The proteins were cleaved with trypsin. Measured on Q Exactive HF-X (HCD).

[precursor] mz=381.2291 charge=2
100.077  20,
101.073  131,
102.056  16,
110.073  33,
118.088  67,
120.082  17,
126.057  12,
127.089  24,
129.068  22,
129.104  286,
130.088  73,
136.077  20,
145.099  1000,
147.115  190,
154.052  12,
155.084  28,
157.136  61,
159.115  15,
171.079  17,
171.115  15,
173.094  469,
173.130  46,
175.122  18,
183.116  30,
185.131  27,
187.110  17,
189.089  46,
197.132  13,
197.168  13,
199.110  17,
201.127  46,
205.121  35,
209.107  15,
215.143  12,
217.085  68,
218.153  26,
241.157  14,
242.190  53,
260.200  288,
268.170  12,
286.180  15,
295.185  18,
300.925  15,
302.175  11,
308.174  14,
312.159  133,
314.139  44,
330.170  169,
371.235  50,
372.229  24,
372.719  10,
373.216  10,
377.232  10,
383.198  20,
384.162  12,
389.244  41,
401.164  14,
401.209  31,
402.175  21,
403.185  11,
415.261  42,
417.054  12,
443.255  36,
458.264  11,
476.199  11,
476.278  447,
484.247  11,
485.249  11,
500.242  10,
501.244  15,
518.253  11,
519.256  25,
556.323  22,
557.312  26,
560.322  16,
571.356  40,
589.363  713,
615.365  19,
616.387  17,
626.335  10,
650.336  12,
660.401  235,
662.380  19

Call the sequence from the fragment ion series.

Precursor record: m/z 381.2291 | charge 2+ | neutral mass 760.444 Da.

y ions, from the C-terminus, starting at water plus a proton (19.018):
y1 147.115: +128.097 = K
y2 260.200: +113.085 = L/I
y3 389.244: +129.044 = E
y4 476.278: +87.034 = S
y5 589.363: +113.085 = L/I
y6 660.401: +71.038 = A
The last y ion falls 101.05 short of MH+, which corresponds to T

b-ion series, N-terminus onward, starting at 1.007 (a proton):
b2 173.094: +172.087 = a gap that fits A + T (order open)
b3 286.180: +113.086 = L/I
b4 373.216: +87.036 = S
MH+ - H2O - last b ion: 370.22 = a stretch that the mass alone does not identify

The matching peptide is TAISEIK; 760.433 Da is its calculated mass. The masses do not tell L from I, so that choice is not read from the ladders.

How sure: firm, 99%
Peak labels: 102.056 E immonium, 129.104 y_1-18, 130.088 y_1-17, 145.099 a_2, 147.115 y_1, 155.084 b_2-18, 157.136 internal-AI-28, 173.094 b_2, 173.130 internal-IS-28, 183.116 internal-IS-18, 185.131 internal-AI, 189.089 internal-SE-28, 201.127 internal-IS, 217.085 internal-SE, 242.190 y_2-18, 260.200 y_2, 268.170 b_3-18, 286.180 b_3, 295.185 y_5^2+, 312.159 internal-ISE-18, 330.170 internal-ISE, 371.235 y_3-18, 372.719 precursor-17^2+, 373.216 b_4, 389.244 y_3, 401.209 internal-AISE, 443.255 internal-ISEI, 458.264 y_4-18, 476.278 y_4, 484.247 b_5-18, 571.356 y_5-18, 589.363 y_5, 660.401 y_6